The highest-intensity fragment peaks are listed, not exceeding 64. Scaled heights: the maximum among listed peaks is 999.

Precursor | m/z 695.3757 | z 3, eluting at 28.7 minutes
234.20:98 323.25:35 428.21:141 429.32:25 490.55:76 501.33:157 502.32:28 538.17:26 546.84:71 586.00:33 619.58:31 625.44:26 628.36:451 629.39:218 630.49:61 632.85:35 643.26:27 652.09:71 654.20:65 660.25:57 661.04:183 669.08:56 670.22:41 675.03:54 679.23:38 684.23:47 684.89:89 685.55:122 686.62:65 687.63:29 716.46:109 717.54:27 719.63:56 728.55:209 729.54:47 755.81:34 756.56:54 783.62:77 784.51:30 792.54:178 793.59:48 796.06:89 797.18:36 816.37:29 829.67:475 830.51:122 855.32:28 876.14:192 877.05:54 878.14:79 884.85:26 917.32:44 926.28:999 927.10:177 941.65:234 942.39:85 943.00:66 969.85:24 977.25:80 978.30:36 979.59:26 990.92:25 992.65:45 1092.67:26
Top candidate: HGTITQAAQALYISQPAVSK (90%)
Mass error: -0.4 ppm
Bond coverage: 7 of 19
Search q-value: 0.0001
Measured neutral mass: 2083.105 Da
Residues whose order the peaks leave open: H1-A10, P16-V18, S19-K20
Explained peaks: y_2 at 234.20, y_5 at 501.33, y_5 M+1 at 502.32, b_11(2+) at 546.84, b_12(2+) at 628.36, y_6 at 629.39, y_6 M+1 at 630.49, b_13(2+) at 684.89, y_7 at 716.46, y_7 M+1 at 717.54, b_14(2+) at 728.55, b_15(2+) at 792.54, y_8 or y_16-H2O(2+) at 829.67, b_18(2+) at 926.28, b_10 at 979.59, y_9 at 992.65, b_11 at 1092.67

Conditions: This sample is of Eubacterium limosum origin. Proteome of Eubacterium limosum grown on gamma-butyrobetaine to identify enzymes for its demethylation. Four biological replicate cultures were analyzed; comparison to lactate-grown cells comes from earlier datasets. Recorded for this sample: strain: ATCC 8486; genome: CP019962.1; material: cells; treatment: gamma-butyrobetaine as growth substrate; dose: 50 mM; medium: defined anaerobic low salt medium. The digesting enzyme was trypsin. Mass spectrometer: Orbitrap Fusion. The fragment scans are low resolution (about ±0.5 m/z).